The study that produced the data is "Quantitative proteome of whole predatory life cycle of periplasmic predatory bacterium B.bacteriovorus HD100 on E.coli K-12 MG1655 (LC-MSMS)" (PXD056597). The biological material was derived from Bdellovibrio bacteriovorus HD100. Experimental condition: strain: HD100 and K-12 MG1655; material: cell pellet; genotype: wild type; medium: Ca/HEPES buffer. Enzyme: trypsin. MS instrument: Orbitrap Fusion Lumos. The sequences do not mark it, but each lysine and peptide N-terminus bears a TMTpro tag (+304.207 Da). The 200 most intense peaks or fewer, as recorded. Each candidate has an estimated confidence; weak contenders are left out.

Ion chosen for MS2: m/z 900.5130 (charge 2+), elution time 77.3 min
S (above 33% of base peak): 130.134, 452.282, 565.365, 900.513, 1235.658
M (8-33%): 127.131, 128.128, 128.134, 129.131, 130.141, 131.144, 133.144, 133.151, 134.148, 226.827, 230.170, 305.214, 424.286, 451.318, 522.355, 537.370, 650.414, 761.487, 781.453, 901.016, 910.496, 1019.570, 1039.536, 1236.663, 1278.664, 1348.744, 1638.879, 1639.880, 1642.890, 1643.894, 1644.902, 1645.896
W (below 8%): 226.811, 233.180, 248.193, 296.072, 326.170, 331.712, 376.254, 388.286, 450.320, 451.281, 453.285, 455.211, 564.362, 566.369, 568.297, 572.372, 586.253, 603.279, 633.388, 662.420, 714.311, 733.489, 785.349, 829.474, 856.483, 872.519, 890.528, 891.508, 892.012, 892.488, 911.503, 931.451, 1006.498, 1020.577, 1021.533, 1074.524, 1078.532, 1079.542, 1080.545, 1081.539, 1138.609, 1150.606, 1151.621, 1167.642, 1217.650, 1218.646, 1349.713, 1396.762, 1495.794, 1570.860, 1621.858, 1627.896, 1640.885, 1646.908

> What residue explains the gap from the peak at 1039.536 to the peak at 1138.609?
Gap of 99.073 observed, consistent with residue mass 99.068 for valine (V).

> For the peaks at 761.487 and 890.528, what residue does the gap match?
Gap 129.041: glutamate (E), residue mass 129.043.

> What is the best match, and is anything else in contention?
FIPVEEMQAK - secure, 99%

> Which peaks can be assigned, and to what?
451.32 y(1)+, 522.36 y(2)+, 650.41 y(3)+, 781.45 y(4)+, 910.50 y(5)+, 1039.54 y(6)+, 1138.61 y(7)+, 1235.66 y(8)+, 1348.74 y(9)+, 452.28 b(1)+, 565.37 b(2)+, 662.42 b(3)+, 761.49 b(4)+, 890.53 b(5)+, 1019.57 b(6)+, 1150.61 b(7)+, 1278.66 b(8)+, 1349.71 b(9)+, 633.39 y(3)-NH3+, 892.49 y(5)-H2O+, 1021.53 y(6)-H2O+, 1217.65 y(8)-H2O+, 872.52 b(5)-H2O+, 424.29 a(1)+, 537.37 a(2)+, 733.49 a(4)+, 891.51 precursor-H2O++, 900.51 precursor++, 326.17 internal PVE, 455.21 internal PVEE, 586.25 internal PVEEM, 714.31 internal PVEEMQ, 305.21 tag ion, 127.13 tag reporter, 128.13 tag reporter, 128.13 tag reporter, 129.13 tag reporter, 130.13 tag reporter, 130.14 tag reporter, 131.14 tag reporter, 133.14 tag reporter, 133.15 tag reporter, 134.15 tag reporter, 453.29 b(1)+ M+1, 566.37 b(2)+ M+1, 892.01 precursor-H2O++ M+1, 901.02 precursor++ M+1, 911.50 y(5)+ M+1, 1020.58 b(6)+ M+1, 1218.65 y(8)-H2O+ M+1, 1236.66 y(8)+ M+1

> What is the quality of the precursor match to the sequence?
Since the calculated m/z is 900.5147, the error works out to -1.9 ppm.